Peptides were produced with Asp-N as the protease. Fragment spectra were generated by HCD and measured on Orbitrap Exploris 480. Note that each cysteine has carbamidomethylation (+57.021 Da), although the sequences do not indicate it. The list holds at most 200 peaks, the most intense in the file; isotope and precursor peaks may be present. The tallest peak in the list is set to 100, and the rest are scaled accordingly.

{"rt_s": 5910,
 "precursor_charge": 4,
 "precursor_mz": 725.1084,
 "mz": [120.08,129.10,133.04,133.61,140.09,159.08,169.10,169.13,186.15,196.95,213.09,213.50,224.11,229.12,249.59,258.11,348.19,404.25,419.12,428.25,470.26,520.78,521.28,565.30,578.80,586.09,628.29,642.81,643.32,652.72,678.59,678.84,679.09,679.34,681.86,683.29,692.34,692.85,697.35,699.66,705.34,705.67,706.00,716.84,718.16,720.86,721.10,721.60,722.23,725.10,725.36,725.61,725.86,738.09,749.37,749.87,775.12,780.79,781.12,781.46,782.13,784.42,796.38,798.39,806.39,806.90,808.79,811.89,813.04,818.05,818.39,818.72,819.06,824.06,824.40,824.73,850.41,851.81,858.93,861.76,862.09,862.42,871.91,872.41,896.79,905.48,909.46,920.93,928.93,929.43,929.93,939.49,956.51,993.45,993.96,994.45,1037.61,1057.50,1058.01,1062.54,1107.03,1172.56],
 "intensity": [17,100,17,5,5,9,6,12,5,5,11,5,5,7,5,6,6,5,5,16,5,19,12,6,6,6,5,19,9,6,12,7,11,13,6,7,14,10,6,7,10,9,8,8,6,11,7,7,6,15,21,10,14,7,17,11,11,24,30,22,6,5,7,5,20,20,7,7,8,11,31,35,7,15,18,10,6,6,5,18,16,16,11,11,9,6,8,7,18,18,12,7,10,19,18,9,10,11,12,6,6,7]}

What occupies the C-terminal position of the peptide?
It is arginine (R).

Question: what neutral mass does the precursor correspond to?
In daltons, 2896.404, from (m/z − 1.00728) × 4.

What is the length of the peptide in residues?
24 residues in total.

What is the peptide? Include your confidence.
DAKIQEVKENMNNVEDVVFRGFCR
Assignment confidence: 0.99

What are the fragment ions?
precursor++++ isotope: 725.36
y13++ isotope: 806.90
y13++: 806.39
y8++: 520.78
y10++: 642.81
y16++: 993.45
y21+++: 861.76
y15++ isotope: 929.43
y20+++ isotope: 824.40
y15++: 928.93
y16++ isotope: 993.96
y12++: 749.37
Imm-F: 120.08
Imm-C(cam): 133.04
y21+++ isotope: 862.09
b4: 428.25
y21+++ 2nd isotope: 862.42
precursor++++: 725.10
y20+++: 824.06
precursor++++ 3rd isotope: 725.86
y11++: 692.34
y8++ isotope: 521.28
y15++ 2nd isotope: 929.93
y22++++: 678.59
y17++ isotope: 1058.01
b15++: 871.91
y12++ isotope: 749.87
y17++: 1057.50
precursor-NH3++++: 720.86
b15++ isotope: 872.41
precursor++++ 2nd isotope: 725.61
y17+++: 705.34
y20+++ 2nd isotope: 824.73
y11++ isotope: 692.85
y17+++ isotope: 705.67
y16++ 2nd isotope: 994.45
y10++ isotope: 643.32
a2: 159.08
y17+++ 2nd isotope: 706.00
precursor-NH3++++ isotope: 721.10
b16-NH3++: 920.93
y18++: 1107.03
b7: 784.42
int. IQEV: 470.26
b14-H2O++: 798.39